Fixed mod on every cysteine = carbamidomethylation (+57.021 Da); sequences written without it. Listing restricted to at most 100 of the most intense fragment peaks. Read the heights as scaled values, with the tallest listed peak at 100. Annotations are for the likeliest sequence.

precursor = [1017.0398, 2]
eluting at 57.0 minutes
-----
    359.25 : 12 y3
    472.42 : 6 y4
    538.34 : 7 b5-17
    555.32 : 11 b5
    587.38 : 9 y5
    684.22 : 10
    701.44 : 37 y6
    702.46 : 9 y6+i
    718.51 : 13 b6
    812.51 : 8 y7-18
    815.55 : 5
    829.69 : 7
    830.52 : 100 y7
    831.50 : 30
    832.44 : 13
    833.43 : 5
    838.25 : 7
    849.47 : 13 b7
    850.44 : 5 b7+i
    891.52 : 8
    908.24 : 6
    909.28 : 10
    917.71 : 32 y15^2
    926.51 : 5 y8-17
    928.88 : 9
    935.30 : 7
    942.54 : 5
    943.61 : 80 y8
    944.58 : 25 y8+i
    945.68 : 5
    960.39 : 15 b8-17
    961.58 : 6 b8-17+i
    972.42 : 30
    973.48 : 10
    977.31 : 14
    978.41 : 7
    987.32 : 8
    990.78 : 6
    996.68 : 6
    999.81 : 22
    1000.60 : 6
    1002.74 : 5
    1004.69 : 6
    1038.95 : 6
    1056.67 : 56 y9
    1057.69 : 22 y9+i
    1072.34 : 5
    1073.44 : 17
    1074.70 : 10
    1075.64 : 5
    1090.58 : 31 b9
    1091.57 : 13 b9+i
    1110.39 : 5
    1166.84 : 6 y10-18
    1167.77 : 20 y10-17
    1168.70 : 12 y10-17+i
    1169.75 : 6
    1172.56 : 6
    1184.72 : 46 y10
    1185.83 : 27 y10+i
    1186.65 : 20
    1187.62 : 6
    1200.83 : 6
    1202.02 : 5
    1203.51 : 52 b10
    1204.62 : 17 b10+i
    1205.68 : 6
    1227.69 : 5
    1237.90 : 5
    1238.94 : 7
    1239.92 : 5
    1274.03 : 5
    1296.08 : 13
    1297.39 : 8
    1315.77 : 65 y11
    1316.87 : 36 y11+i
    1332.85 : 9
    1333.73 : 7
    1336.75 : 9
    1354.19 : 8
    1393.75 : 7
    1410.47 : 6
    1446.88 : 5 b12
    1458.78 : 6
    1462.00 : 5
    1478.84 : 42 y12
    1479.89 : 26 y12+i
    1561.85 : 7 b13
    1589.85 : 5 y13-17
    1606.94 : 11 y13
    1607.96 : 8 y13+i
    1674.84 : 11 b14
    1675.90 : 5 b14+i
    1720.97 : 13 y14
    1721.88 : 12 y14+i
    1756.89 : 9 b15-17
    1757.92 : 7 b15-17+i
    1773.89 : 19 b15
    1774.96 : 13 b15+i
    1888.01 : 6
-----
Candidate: AQLNQYMQLIENDIVLK 0.99
Modified residues: none; Theoretical neutral mass: 2032.0663 Da; Intensity explained: 68%; Bond coverage: 14 of 16; Source protein: NADH dehydrogenase (ahpF, P42974); Residues: 9-25; Taxon: Bacillus subtilis; Order not fixed by the main ion series: A1-Q2, L16-K17

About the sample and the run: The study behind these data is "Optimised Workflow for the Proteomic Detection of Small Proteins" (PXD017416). Sample: Bacillus subtilis subsp. subtilis str. 168. Conditions of this sample: strain: 168 trp+; material: cells (intracellular proteins); extract: Lys-C digest; method: LTQ Orbitrap Elite, CID. Fragmentation by CID. Low-resolution MS/MS; allow 0.5 m/z on fragment masses.